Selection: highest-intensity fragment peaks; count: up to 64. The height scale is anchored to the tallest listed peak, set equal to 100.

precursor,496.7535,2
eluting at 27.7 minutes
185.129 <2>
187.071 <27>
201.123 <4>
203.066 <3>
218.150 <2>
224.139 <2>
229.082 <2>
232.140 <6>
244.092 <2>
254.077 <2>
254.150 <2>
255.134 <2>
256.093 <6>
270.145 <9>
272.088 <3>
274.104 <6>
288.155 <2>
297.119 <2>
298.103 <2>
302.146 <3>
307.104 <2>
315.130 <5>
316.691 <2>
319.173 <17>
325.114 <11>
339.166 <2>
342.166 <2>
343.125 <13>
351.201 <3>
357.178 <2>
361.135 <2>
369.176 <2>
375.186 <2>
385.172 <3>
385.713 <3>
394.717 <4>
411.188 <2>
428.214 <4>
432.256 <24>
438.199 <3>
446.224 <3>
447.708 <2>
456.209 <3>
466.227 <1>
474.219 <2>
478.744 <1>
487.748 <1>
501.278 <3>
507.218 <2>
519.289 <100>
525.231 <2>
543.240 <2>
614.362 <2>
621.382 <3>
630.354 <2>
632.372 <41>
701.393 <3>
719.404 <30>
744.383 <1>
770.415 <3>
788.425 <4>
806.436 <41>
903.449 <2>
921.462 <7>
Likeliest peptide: ADSSLSLSGR (confidence 0.99)
PTMs: none
Elemental formula: C39H69N13O17
Theoretical neutral mass: 991.4934 Da
Error: -1.0 ppm
Intensity explained: 82%
Bonds covered: 8 of 9
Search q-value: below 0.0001
Source protein: Putative phosphoinositide binding protein (CTHT_0051170, G0SDB4)
Precursor neutral mass: 991.492 Da
Peak identities:
185.129 <2> <?>
187.071 <27> <b(2)>
201.123 <4> <SL internal>
203.066 <3> <DS internal>
218.150 <2> <?>
224.139 <2> <?>
229.082 <2> <?>
232.140 <6> <y(2)>
244.092 <2> <?>
254.077 <2> <?>
254.150 <2> <?>
255.134 <2> <?>
256.093 <6> <b(3)-H2O>
270.145 <9> <SSL-H2O internal>
272.088 <3> <?>
274.104 <6> <b(3)>
288.155 <2> <SSL internal>
297.119 <2> <?>
298.103 <2> <?>
302.146 <3> <y(3)-NH3>
307.104 <2> <?>
315.130 <5> <?>
316.691 <2> <y(6) 2+>
319.173 <17> <y(3)>
325.114 <11> <?>
339.166 <2> <?>
342.166 <2> <?>
343.125 <13> <b(4)-H2O>
351.201 <3> <y(7)-H2O 2+>
357.178 <2> <?>
361.135 <2> <b(4)>
369.176 <2> <?>
375.186 <2> <SSLS internal>
385.172 <3> <?>
385.713 <3> <?>
394.717 <4> <y(8)-H2O 2+>
411.188 <2> <?>
428.214 <4> <?>
432.256 <24> <y(4)>
438.199 <3> <?>
446.224 <3> <a(5)>
447.708 <2> <?>
456.209 <3> <b(5)-H2O>
466.227 <1> <?>
474.219 <2> <b(5)>
478.744 <1> <?>
487.748 <1> <prec-H2O 2+>
501.278 <3> <y(5)-H2O>
507.218 <2> <?>
519.289 <100> <y(5)>
525.231 <2> <?>
543.240 <2> <b(6)-H2O>
614.362 <2> <y(6)-H2O>
621.382 <3> <?>
630.354 <2> <?>
632.372 <41> <y(6)>
701.393 <3> <y(7)-H2O>
719.404 <30> <y(7)>
744.383 <1> <?>
770.415 <3> <?>
788.425 <4> <y(8)-H2O>
806.436 <41> <y(8)>
903.449 <2> <y(9)-H2O>
921.462 <7> <y(9)>

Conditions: Species sampled: Thermochaetoides thermophila. Sample details: material: purified mitochondrial complex I. Peptides were produced with trypsin as the protease. The instrument was Orbitrap Fusion Lumos, and the fragmentation method was HCD.